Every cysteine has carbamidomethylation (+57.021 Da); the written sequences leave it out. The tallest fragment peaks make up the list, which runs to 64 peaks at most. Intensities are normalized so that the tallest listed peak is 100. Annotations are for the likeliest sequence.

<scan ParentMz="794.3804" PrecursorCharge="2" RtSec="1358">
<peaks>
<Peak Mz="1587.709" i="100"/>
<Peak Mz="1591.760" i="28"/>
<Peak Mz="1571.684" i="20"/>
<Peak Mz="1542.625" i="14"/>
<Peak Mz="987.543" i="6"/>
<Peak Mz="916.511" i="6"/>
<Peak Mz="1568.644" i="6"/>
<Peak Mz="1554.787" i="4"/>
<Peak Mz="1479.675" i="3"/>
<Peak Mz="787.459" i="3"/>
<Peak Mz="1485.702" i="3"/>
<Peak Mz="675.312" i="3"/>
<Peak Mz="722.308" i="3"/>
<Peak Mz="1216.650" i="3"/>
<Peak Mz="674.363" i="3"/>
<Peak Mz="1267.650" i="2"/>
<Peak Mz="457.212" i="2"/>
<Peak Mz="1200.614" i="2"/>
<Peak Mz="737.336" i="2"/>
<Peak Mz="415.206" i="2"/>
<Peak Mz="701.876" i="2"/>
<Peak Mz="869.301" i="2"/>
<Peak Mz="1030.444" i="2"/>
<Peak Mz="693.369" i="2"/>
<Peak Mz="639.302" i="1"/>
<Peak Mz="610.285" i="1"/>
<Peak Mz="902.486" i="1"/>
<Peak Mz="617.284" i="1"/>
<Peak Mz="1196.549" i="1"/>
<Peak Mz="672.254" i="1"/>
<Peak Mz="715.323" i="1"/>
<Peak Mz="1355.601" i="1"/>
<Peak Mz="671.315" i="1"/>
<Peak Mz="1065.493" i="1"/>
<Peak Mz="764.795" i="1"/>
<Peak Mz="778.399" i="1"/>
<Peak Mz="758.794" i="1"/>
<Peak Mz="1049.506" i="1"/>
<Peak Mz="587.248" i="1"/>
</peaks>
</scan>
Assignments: 722.308 [y6], 1049.506 [y9], 1196.549 [y10], 610.285 [b5], 671.315 [y11-H2O^2+]
Assignment: DIYFAQKPDYDGR
P(correct): 0.90
Mods: none | Chemical formula: C72H102N18O23 | Mass error: +6.1 ppm | Matched intensity: 3% | Backbone bonds with an ion: 4 of 12 | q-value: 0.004 | Source protein: GST N-terminal domain-containing protein (PDIGIT_LOCUS15288, A0A9W4UU32) | Organism: Periconia digitata | Observed mass: 1586.746 Da | Order taken from the database: D1-Y3, Q6-K7, P8-R13

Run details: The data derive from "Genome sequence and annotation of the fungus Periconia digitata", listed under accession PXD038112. The sample is from Periconia digitata. Sample details: strain: Y3 (CNCM I-4278); material: mycelium. Digestion protease: trypsin. Mass spectrometer: timsTOF Pro.